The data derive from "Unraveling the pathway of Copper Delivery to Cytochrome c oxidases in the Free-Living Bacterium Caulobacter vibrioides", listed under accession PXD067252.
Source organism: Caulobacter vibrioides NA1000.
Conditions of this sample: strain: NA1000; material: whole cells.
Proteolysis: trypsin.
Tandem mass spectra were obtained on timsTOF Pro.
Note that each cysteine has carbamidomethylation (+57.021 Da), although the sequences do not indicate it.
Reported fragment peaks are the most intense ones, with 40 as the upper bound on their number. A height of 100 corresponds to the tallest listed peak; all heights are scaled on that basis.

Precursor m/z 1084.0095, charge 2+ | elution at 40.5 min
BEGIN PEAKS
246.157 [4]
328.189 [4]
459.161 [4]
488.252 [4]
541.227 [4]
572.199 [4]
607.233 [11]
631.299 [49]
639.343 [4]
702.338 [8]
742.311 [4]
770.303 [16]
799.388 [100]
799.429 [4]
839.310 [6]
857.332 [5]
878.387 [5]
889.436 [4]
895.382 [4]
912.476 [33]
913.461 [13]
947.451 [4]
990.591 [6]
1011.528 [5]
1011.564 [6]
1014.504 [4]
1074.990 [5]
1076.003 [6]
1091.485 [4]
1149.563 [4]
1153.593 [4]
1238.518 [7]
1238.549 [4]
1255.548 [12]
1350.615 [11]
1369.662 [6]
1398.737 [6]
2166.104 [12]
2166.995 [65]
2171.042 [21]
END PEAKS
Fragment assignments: 246.157 is y2, 631.299 is y6, 702.338 is y7, 799.388 is y8, 912.476 is y9, 1011.528 is y10, 607.233 is b5, 770.303 is b6, 857.332 is b7, 1255.548 is b11, 839.310 is b7-18, 1238.518 is b11-17, 1350.615 is b12-18, 1074.990 is parent-18(2+)
ID: TFENDYSLDAVLPAPGACAR
Posterior probability: 0.90
PTMs: only the fixed ones; Calculated monoisotopic mass: 2166.0052 Da; Intensity explained: 56%; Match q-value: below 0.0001; Order not fixed by the main ion series: T1-D5, L8-A10, P15-C18, A19-R20